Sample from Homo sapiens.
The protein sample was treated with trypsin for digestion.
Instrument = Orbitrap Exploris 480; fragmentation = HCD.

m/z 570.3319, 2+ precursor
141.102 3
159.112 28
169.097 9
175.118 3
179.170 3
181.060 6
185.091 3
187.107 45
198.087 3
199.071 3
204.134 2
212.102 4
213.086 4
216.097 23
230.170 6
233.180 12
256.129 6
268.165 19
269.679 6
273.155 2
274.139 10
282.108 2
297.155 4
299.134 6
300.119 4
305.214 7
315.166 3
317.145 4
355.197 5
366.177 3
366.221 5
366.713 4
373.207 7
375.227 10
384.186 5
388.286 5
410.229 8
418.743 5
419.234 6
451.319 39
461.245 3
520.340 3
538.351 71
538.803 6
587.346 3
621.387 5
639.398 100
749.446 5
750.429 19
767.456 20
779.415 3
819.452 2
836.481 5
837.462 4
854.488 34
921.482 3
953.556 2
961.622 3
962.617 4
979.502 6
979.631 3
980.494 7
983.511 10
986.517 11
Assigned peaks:
451.319	y1
538.351	y2
639.398	y3
767.456	y4
854.488	y5
953.556	y6
187.107	b2
373.207	b4
520.340	y2-H2O
621.387	y3-H2O
749.446	y4-H2O
750.429	y4-NH3
375.227	y4-H2O++
836.481	y5-H2O
837.462	y5-NH3
418.743	y5-H2O++
419.234	y5-NH3++
169.097	b2-H2O
268.165	b3-H2O
355.197	b4-H2O
159.112	a2
198.087	internal SQ-H2O
216.097	internal SQ
256.129	internal SVS-H2O
274.139	internal SVS
297.155	internal VSQ-H2O
299.134	internal SQT-H2O
315.166	internal VSQ
317.145	internal SQT
305.214	cleaved tag
Call: VSVSQTSK[TMTpro]
Certainty: confident, 99%
Alternative assignments: nothing close
PTMs: a TMTpro tag on K8 | Monoisotopic mass: 1138.6518 Da | Intensity explained: 77% | Backbone bonds with an ion: 6 of 7 | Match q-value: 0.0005 | Source protein: Coagulation factor IX (F9, P00740) | Neutral mass: 1138.649 Da